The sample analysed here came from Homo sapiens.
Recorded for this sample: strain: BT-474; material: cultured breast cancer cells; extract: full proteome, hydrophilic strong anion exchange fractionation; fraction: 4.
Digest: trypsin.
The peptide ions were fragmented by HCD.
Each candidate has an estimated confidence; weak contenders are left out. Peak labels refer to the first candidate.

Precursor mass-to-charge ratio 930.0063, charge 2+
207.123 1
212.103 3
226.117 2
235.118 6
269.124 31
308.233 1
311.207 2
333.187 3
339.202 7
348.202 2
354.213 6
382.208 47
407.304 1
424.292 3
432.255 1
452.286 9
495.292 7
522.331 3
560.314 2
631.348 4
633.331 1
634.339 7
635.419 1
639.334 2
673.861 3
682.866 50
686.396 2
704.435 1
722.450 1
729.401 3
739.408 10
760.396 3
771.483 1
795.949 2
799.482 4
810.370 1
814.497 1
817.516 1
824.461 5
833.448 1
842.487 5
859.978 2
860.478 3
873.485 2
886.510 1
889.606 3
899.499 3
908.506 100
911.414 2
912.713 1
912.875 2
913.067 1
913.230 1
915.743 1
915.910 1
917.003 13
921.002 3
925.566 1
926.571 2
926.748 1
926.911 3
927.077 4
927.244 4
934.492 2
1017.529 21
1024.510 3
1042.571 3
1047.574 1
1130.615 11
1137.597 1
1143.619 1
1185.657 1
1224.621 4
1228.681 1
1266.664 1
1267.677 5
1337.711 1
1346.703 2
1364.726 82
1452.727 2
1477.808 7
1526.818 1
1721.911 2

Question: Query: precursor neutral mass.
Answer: Multiplying (m/z − 1.00728) by 2 gives a neutral mass of 1857.998 Da.

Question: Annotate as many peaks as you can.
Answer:
y3 +SAR: 333.187
y4 +V: 432.255
y6 +GA: 560.314
y7 +A: 631.348
y8 +E: 760.396
y11 +SGL: 1017.529
y12 +L: 1130.615
y13 +H: 1267.677
y13++: 634.339
y14 +P: 1364.726
y14++: 682.866
y15 +L: 1477.808
y15++: 739.408
y16++ +L: 795.949
y17++ +G: 824.461
y18++ +A: 859.978
b2 +(+43.01)-PA: 212.103
b3 +G: 269.124
b4 +L: 382.208
b5 +L: 495.292
b7 +PH: 729.401
b8 +L: 842.487
b16: 1526.818
y14-H2O: 1346.703
y14-H2O++: 673.861
a4: 354.213
a8: 814.497
parent-H2O++: 921.002
internal-PH-CO: 207.123
internal-PH: 235.118
internal-LPH: 348.202
y18++ M+1: 860.478

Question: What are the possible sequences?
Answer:
  (+43.01)-PAGLLPHLSGLEAGAVSAR (prob. 99%)

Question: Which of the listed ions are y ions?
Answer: y3, y4, y6, y7, y8, y11, y12, y13, y14, y15, y16, y17 and y18.